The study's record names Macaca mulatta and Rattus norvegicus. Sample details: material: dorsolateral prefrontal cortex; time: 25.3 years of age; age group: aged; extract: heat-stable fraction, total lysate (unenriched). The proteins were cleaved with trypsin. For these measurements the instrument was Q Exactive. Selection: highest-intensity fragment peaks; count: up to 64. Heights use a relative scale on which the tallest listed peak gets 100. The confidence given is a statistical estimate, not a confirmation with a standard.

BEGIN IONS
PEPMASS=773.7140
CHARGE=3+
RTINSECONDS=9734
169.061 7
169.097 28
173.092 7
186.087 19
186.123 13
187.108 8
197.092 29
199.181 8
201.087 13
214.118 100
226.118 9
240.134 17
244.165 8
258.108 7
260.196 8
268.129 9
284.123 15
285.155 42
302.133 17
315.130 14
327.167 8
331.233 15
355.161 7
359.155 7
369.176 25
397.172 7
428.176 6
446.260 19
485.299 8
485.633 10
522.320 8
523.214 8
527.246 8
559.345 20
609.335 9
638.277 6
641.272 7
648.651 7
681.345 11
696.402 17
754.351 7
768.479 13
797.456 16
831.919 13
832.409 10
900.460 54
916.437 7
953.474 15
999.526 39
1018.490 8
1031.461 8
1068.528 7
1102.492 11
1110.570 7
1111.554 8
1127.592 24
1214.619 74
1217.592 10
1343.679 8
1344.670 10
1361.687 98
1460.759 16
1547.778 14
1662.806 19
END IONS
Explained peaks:
214.118 b2
1361.687 y12
1214.619 y11
900.460 y8
285.155 b3
999.526 y9
197.092 b2-17
169.097 internal-SV-18
1127.592 y10
559.345 y5
446.260 y4
1662.806 y15
186.087 internal-NA
696.402 y6
302.133 internal-SVD
797.456 y7
1460.759 y13
284.123 internal-SVD-18
953.474 y18^2
331.233 y3
1547.778 y14
315.130 internal-NAE
186.123 a2
201.087 internal-AE
831.919 y15^2
681.345 y12^2
1344.670 y12-17
268.129 b3-17
260.196 y2
187.108 internal-SV
1343.679 y12-18
258.108 internal-AEG
359.155 internal-GSVD
397.172 b4-17
173.092 internal-AE-28
1110.570 y10-17
916.437 y17-17^2
Proposed sequence: VNAEGSVDSVFSQVCTHLDALK, probability 0.99
Modifications: none | Theoretical neutral mass: 2318.1213 Da | Explained intensity: 77% | Cleavages seen: 17 of 21 | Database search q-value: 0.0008 | From protein: Adenylate kinase isoenzyme 1 (AK1, A0A5F8AQD9) | Species: Macaca mulatta | Precursor neutral mass: 2318.120 Da